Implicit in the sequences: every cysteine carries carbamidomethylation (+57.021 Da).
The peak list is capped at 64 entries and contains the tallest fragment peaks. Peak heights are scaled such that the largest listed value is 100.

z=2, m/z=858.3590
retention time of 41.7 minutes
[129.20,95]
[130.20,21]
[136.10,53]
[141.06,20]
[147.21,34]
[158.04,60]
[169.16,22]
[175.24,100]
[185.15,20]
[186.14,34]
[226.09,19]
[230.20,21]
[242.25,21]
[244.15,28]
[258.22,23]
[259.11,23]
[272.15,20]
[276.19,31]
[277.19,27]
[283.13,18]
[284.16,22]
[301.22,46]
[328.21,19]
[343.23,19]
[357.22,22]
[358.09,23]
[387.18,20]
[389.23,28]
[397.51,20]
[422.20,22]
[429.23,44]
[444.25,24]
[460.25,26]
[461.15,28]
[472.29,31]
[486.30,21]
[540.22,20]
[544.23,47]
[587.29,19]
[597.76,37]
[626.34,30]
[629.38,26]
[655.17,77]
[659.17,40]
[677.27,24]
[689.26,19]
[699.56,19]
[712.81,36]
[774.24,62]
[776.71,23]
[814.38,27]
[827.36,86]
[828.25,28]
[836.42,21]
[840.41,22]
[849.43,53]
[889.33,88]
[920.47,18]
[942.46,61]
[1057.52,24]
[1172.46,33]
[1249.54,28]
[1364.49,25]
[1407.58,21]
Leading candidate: YKDDDDDQLFYTR plus a sodium ion in place of a proton (+21.982 Da), site not determined (prob. 0.90)
Protein match: Multifunctional procollagen lysine hydroxylase and glycosyltransferase LH3 (PLOD3, O60568)
Location: 185-197
Protein's organism: Homo sapiens
Observed mass: 1714.703 Da
Annotated peaks: y1 at 175.24 | b7 at 889.33 | y6 at 827.36 | b6 at 774.24 | y7 at 942.46 | parent-H2O++ at 849.43 | b4 at 544.23 | b3 at 429.23 | b5 at 659.17 | y11++ at 712.81 | y9 at 1172.46 | y2 at 276.19 | a10 at 1249.54 | y6 isotope at 828.25 | y8 at 1057.52 | y2-H2O at 258.22 | y3-NH3 at 422.20 | y11-NH3 at 1407.58

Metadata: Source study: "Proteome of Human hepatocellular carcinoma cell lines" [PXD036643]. Organism of origin: Homo sapiens. Recorded for this sample: run type: fraction series; strain: HCCLM3; material: cultured cells; health: hepatocellular carcinoma; medium: DMEM with 10% fetal bovine serum; extract: whole-cell lysate tryptic peptides, high-pH reversed-phase fractionated; fraction: 1. Protease for the digest: trypsin. Instrument = Q Exactive HF; fragmentation = HCD. Fragments were measured at unit resolution, so match them within 0.5 m/z.